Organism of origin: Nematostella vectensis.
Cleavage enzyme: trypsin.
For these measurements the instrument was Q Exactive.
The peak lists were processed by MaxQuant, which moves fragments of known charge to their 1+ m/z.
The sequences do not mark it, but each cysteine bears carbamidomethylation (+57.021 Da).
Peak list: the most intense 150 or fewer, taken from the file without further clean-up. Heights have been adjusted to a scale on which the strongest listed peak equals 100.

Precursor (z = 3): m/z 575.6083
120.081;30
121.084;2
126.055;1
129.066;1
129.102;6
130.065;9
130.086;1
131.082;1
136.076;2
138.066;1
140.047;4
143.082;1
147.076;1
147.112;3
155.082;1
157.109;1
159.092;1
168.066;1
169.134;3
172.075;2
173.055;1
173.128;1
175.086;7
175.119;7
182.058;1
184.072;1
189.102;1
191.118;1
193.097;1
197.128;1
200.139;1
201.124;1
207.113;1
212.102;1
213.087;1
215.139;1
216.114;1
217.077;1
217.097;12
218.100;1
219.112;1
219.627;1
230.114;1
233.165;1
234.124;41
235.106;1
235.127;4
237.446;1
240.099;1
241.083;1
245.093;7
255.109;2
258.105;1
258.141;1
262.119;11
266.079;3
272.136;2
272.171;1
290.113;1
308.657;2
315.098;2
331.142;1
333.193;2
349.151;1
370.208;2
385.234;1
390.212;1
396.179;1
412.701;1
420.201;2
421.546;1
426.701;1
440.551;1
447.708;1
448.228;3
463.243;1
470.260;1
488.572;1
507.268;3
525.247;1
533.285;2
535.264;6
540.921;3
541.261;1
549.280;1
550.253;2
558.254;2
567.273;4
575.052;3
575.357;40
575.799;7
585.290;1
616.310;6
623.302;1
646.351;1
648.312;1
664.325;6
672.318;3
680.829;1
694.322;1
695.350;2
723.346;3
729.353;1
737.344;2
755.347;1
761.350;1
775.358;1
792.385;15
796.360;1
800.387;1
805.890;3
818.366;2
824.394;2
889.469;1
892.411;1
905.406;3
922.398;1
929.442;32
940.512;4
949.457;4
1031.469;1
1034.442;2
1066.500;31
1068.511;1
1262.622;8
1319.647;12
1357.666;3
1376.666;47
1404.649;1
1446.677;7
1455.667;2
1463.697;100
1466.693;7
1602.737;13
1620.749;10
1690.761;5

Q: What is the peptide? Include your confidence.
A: NFSGGPVHHQMLNMR (0.99)

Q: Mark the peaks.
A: 120.081 -> imm. F; 121.084 -> imm. F 13C; 155.082 -> int(GP); 157.109 -> y1-H2O; 169.134 -> int(PV-CO); 175.119 -> y1; 197.128 -> int(PV); 207.113 -> int(FS-CO); 212.102 -> int(GGP); 217.097 -> int(FS-H2O); 218.100 -> int(FS-H2O) 13C; 234.124 -> a2; 235.106 -> int(FS); 235.127 -> a2 13C; 245.093 -> b2-NH3; 262.119 -> b2; 331.142 -> b3-H2O; 349.151 -> b3; 420.201 -> y3; 488.572 -> y13 3+; 533.285 -> y4; 623.302 -> y10-NH3 2+; 664.325 -> y5; 723.346 -> y13-H2O 2+; 775.358 -> y6-NH3; 792.385 -> y6; 805.890 -> y14 2+; 929.442 -> y7; 1066.500 -> y8; 1262.622 -> y10; 1319.647 -> y11; 1376.666 -> y12; 1446.677 -> y13-NH3; 1463.697 -> y13